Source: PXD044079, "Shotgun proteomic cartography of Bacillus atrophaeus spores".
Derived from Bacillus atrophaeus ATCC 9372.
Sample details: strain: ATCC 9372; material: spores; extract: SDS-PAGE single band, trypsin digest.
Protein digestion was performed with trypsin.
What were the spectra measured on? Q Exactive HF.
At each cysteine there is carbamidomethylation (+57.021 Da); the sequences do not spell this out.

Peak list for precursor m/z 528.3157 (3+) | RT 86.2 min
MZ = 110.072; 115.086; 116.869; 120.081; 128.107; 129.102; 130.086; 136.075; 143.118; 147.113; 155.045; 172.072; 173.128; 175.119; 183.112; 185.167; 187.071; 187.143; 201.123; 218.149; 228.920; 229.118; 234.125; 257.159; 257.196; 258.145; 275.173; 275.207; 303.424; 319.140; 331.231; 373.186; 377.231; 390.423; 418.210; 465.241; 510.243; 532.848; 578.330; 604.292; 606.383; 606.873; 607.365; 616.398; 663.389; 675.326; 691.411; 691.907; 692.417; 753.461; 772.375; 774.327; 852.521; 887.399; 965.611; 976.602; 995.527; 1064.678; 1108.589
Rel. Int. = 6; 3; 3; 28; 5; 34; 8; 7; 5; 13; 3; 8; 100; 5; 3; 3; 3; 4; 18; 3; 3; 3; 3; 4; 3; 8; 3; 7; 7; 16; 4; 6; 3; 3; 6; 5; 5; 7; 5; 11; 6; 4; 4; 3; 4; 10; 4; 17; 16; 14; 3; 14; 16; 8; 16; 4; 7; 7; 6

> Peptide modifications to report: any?
No modifications to list.

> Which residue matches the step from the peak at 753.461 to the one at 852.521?
Observed difference: 99.060. Matching residue: valine (V). Residue mass: 99.068.

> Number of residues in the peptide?
Residues: 14.

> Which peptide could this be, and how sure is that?
SLGNFVLVHDIIKK (almost certain)

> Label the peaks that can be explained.
* 173.128 = a2
* 129.102 = y1-H2O
* 120.081 = immonium F
* 201.123 = b2
* 691.907 = y12²⁺
* 965.611 = y8
* 852.521 = y7
* 319.140 = int GNF
* 753.461 = y6
* 147.113 = y1
* 130.086 = y1-NH3
* 258.145 = b3
* 172.072 = int GN
* 1064.678 = y9
* 275.207 = y2
* 532.848 = y9²⁺
* 110.072 = immonium H
* 606.383 = y10²⁺
* 418.210 = int GNFV
* 465.241 = int LVHD
* 663.389 = y11²⁺
* 616.398 = y5
* 377.231 = y6²⁺
* 257.196 = y2-H2O
* 183.112 = b2-H2O
* 229.118 = int DI

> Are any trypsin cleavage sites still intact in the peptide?
Cleavage was missed after K13, for a total of 1.

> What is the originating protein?
Cysteine--tRNA ligase (cysS, A0ABM5M3E5), residues 270 to 283.